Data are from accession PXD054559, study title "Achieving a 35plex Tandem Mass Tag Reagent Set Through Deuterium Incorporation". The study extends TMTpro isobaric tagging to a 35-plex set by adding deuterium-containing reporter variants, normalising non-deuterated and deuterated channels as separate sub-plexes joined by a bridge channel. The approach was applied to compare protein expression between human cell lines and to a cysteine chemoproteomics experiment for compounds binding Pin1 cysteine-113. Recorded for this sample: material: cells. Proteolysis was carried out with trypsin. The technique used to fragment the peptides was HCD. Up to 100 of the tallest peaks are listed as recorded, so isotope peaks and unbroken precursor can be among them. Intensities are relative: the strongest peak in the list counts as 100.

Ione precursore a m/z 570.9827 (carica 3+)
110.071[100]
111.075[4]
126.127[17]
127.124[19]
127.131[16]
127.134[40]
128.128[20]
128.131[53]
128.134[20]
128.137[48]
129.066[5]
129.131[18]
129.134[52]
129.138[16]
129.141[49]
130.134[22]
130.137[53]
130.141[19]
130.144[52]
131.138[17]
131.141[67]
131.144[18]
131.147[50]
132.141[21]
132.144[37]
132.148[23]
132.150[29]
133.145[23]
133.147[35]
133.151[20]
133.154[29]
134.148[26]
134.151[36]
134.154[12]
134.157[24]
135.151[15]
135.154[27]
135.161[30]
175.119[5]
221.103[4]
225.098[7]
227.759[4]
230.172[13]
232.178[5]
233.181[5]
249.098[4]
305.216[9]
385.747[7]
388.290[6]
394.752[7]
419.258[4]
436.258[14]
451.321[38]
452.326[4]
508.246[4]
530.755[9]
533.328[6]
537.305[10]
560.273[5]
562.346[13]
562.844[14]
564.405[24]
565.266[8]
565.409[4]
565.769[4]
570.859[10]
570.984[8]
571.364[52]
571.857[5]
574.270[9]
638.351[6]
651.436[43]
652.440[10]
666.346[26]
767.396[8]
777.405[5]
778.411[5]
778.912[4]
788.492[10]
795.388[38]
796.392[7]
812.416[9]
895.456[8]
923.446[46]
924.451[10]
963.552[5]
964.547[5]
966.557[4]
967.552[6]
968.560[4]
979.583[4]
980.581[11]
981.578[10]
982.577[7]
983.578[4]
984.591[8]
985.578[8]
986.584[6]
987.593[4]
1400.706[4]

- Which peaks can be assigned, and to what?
  451.321: y1, 564.405: y2, 651.436: y3, 788.492: y4, 394.752: y4²⁺, 638.351: y8²⁺, 436.258: b1, 537.305: b2, 666.346: b3, 795.388: b4, 923.446: b5, 530.755: b6²⁺, 574.270: b7²⁺, 385.747: y4-H2O²⁺, 565.266: b7-H2O²⁺, 767.396: a4, 895.456: a5, 570.984: parent³⁺, 225.098: int HS, 110.071: imm. H, 305.216: cleaved tag, 126.127: reporter ion, 127.124: reporter ion, 127.131: reporter ion, 127.134: reporter ion, 128.128: reporter ion, 128.131: reporter ion, 128.134: reporter ion, 128.137: reporter ion, 129.131: reporter ion, 129.134: reporter ion, 129.138: reporter ion, 129.141: reporter ion, 130.134: reporter ion, 130.137: reporter ion, 130.141: reporter ion, 130.144: reporter ion, 131.138: reporter ion, 131.141: reporter ion, 131.144: reporter ion, 131.147: reporter ion, 132.141: reporter ion, 132.144: reporter ion, 132.148: reporter ion, 132.150: reporter ion, 133.145: reporter ion, 133.147: reporter ion, 133.151: reporter ion, 133.154: reporter ion, 134.148: reporter ion, 134.151: reporter ion, 134.154: reporter ion, 134.157: reporter ion, 135.151: reporter ion, 135.154: reporter ion, 135.161: reporter ion, 111.075: imm. H isotope, 452.326: y1 isotope, 565.409: y2 isotope, 565.769: b7-H2O²⁺ isotope, 652.440: y3 isotope, 796.392: b4 isotope, 924.451: b5 isotope

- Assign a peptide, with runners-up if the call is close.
  (tmtpro)-MTEEQHSLK(tmtpro)
How sure: 99%

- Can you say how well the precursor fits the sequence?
  We calculate m/z 570.9829, so the error is -0.3 ppm.

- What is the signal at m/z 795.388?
  You are looking at b4 at m/z 795.388, which corresponds to the first 4 residues (MTEE), charge 1+.

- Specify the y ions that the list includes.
  y1, y2, y3, y4 and y8.

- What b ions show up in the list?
  b1, b2, b3, b4, b5, b6 and b7.